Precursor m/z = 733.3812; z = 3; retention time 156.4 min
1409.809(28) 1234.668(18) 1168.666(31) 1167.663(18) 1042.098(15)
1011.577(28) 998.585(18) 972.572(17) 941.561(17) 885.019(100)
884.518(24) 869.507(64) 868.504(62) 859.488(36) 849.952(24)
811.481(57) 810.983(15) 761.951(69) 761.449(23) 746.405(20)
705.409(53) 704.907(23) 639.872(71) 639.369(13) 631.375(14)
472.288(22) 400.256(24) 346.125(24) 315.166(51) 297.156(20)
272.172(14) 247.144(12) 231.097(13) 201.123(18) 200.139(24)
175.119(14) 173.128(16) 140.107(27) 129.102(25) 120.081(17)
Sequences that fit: no confident match

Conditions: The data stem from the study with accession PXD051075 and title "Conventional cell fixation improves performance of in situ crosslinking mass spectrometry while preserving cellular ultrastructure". Organisms in this study: Escherichia coli and Homo sapiens. Conditions of this sample: strain: A549; material: cells; treatment: 4% formaldehyde fixation; dose: 1 mM labeling reagent; time: 30 min labeling; medium: Ham's F-12K with 10% FBS. The protease used was trypsin. Which instrument and fragmentation? Orbitrap Eclipse and HCD.